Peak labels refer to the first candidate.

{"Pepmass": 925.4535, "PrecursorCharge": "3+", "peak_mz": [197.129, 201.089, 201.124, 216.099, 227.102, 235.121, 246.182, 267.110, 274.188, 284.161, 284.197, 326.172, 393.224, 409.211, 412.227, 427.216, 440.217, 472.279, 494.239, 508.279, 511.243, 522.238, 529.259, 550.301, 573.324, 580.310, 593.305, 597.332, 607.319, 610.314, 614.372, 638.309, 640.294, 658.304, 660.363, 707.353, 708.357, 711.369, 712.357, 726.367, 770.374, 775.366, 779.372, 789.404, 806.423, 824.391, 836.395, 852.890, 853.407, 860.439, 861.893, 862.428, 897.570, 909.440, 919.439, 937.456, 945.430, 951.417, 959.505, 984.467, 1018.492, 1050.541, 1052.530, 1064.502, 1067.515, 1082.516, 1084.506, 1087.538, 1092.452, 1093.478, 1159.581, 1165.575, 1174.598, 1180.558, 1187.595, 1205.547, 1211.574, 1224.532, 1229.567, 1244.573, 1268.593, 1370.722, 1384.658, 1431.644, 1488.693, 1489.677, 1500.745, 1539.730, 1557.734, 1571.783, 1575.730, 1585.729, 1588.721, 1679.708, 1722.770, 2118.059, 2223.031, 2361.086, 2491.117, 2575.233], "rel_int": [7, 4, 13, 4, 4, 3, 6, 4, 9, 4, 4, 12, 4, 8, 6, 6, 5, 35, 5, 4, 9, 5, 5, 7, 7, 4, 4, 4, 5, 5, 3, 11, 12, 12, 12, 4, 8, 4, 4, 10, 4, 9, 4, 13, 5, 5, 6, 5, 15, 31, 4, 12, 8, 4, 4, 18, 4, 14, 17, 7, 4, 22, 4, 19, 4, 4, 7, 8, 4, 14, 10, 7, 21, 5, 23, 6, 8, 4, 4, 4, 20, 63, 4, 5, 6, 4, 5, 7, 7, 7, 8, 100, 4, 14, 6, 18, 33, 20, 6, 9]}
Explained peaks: nothing assigned
Match: no peptide assigned

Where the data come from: The analysed material came from Sordaria macrospora. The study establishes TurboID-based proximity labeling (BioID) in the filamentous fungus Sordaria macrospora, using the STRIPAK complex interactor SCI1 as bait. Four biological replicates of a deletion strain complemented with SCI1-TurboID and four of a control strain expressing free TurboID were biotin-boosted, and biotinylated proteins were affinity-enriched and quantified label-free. Sample conditions: material: mycelium; medium: Sordaria Westergaard's medium with 50 nM biotin and 40 mg/L arginine; time: 4 days growth; treatment: biotin boost 10 µM, 30 min; extract: biotin affinity purification (Strep-Tactin). The proteins were cleaved with trypsin. MS/MS acquired on Q Exactive HF. Processing: isotope clusters collapsed and converted to charge 1; other peaks left as measured.